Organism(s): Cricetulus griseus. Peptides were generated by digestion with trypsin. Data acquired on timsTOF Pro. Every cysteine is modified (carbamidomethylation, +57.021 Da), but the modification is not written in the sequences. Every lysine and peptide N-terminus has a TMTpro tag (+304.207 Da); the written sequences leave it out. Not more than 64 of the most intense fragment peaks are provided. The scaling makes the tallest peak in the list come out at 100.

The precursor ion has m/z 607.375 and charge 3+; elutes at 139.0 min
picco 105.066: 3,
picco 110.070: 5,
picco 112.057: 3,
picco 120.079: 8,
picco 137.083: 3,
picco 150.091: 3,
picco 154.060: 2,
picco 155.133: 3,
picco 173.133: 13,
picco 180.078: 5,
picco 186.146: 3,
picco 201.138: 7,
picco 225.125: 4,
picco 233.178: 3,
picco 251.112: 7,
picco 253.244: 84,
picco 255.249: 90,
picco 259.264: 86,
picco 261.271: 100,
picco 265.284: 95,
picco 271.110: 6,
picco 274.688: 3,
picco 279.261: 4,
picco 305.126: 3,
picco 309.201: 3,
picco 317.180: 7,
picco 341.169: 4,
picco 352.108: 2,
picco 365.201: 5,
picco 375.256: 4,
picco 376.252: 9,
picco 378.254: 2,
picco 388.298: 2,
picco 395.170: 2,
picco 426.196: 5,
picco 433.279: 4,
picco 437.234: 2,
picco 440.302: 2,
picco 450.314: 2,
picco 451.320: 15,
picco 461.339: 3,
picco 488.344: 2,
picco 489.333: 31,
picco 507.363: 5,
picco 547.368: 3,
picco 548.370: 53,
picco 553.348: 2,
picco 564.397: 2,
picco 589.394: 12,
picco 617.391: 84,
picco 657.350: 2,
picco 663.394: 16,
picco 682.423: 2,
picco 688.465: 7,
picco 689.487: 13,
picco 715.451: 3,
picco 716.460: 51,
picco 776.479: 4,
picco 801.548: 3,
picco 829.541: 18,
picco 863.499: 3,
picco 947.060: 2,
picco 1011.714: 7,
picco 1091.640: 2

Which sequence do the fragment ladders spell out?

The neutral mass calculated from the precursor m/z 607.375 and charge 3+ is 1819.103 Da.

y ladder as read from the C-terminus, with water plus a proton (19.018) as the base:
y1 451.320: +432.302 = K(+304.21)
y2 548.370: +97.050 = P
y3 663.394: +115.024 = D
y4 776.479: +113.085 = L/I
Final y -> MH+: 1043.63 = unidentified residues

The b ladder begins at 1.007 (a proton) and is read from the N-terminus:
b1 376.252: +375.245 = A with the terminal +304.21
b2 489.333: +113.081 = L/I
b3 617.391: +128.058 = Q
b4 716.460: +99.069 = V
b5 829.541: +113.081 = L/I

b 829.541 plus y 776.479 differs from the neutral mass plus two protons by 215.10 = a gap that could be N + T, or Q + S

These steps get as far as ALQVL<gap 215.10>LDPK, leaving the gaps open. Leu and Ile weigh the same, so both are written L.

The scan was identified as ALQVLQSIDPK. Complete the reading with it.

215.10 = QS (calculated 215.091)
Its calculated mass is 1819.106 Da, and the precursor gives 1819.103.

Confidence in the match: 0.99
Fragment matches:
617.391: b3
548.370: y2
716.460: b4
489.333: b2
829.541: b5
663.394: y3
451.320: y1
589.394: a3
376.252: b1
688.465: a4
776.479: y4
801.548: a5
274.688: y2^2
461.339: a2